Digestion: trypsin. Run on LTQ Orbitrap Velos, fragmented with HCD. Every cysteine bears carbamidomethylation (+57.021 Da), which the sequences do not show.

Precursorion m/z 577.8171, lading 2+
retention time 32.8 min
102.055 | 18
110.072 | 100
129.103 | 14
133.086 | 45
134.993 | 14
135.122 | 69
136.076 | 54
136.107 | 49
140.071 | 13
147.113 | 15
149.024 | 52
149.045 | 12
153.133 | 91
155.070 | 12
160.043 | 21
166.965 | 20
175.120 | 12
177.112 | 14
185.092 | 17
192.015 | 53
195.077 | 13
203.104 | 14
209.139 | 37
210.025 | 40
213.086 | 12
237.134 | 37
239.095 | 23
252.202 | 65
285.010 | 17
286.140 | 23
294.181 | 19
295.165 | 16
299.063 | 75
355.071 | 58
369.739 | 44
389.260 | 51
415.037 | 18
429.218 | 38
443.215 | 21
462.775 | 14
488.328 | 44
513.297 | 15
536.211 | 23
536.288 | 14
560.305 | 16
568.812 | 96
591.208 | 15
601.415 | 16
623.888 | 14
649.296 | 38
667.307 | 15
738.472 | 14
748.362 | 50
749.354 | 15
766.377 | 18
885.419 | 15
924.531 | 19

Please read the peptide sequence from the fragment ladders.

With m/z 577.8171 and charge 2+, the precursor has a neutral mass of 1153.620 Da.

y ladder, read from the C-terminal end, beginning with water plus a proton (19.018):
y1 153.133: +134.115 = K(+6.02)
y2 252.202: +99.069 = V
y3 389.260: +137.058 = H
y4 488.328: +99.068 = V
y5 601.415: +113.087 = L/I
y6 738.472: +137.057 = H
y8 924.531: +186.059 = a gap consistent with A + D, or E + G
Interval from the last y ion to the full peptide (MH+): 230.10 = a gap consistent with E + T, or M + V

We read the b series from the N-terminus, starting from a proton (1.007):
b(n) 667.307: +666.300 = an unread stretch
b(n) 766.377: +99.070 = V
The whole peptide (MH+ - H2O) lies 370.24 above the last b ion, matching an unread stretch

These steps get as far as {230.10}{186.059}HLVHVK[Label:13C(6)], leaving the gaps open. Each L may be isoleucine.

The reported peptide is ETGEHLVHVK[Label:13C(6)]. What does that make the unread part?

- ET: calculated 230.090, observed 230.10
- GE: calculated 186.064, observed 186.059
Whole peptide: calculated 1153.619 Da, measured 1153.620.

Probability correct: 0.99
Peak annotations:
mz,ion
153.133,y1
252.202,y2
389.260,y3
488.328,y4
601.415,y5
738.472,y6
369.739,y6^2
924.531,y8
462.775,y8^2
513.297,y9^2
667.307,b6
766.377,b7
135.122,y1-H2O
136.107,y1-NH3
213.086,b2-H2O
536.211,b5-H2O
649.296,b6-H2O
748.362,b7-H2O
885.419,b8-H2O
443.215,b8-H2O^2
102.055,a1
203.104,a2
568.812,p-H2O^2
209.139,int VH-CO
237.134,int VH
110.072,Imm-H